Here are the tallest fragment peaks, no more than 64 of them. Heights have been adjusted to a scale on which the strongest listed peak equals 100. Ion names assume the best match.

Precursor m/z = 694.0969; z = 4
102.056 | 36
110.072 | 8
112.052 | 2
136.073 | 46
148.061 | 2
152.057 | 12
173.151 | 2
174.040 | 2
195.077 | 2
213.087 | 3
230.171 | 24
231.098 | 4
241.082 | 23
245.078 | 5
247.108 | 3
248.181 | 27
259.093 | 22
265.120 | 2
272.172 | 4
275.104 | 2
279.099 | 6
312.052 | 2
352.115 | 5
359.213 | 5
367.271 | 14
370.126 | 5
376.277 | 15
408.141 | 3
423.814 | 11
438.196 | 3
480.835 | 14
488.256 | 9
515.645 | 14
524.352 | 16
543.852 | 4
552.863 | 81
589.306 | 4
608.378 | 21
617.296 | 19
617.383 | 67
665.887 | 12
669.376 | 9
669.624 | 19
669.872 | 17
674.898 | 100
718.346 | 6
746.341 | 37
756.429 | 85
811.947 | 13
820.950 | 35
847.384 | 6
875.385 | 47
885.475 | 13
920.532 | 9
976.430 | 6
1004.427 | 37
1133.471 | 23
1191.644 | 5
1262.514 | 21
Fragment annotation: 102.056 immonium E | 230.171 tag ion | 231.098 int(EE-CO) | 241.082 int(EE-H2O) | 245.078 int(DE) | 259.093 int(EE) | 279.099 int(YD) | 359.213 b1 | 367.271 y2(2+) | 376.277 y1 | 408.141 int(EYD) | 423.814 y3(2+) | 480.835 y4(2+) | 488.256 b2 | 524.352 y5(2+) | 543.852 y6-H2O(2+) | 552.863 y6(2+) | 589.306 a3 | 608.378 y7-H2O(2+) | 617.296 b3 | 617.383 y7(2+) | 665.887 y8-H2O(2+) | 674.898 y8(2+) | 718.346 a4 | 746.341 b4 | 756.429 y9(2+) | 811.947 y10-H2O(2+) | 820.950 y10(2+) | 875.385 b5 | 885.475 y11(2+) | 976.430 a6 | 1004.427 b6 | 1133.471 b7 | 1262.514 b8
Ranking:
#1 (+229.16)-EEEEEEEEYDEGSNLK(+229.16)K(+229.16), high
Mods: a TMT 6/10/11-plex tag on the N-terminus, a TMT 6/10/11-plex tag on K16 and a TMT 6/10/11-plex tag on K17
Elemental formula: C109[13C]12H188N23[15N]3O47
Calculated monoisotopic mass: 2772.3434 Da
Matched intensity: 80%
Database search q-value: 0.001
Protein's organism: Homo sapiens
Measured neutral mass: 2772.358 Da

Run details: Taxonomy: Homo sapiens. Conditions of this sample: strain: NCI-H1155; material: cells; health: lung cancer cell line; dose: 1 µM; time: 3 h; extract: IMAC phosphopeptide enrichment; tmt channels: DMSO vehicle, foretinib, cabozantinib (duplicates each). The proteins had been digested by trypsin. Spectra from Q Exactive.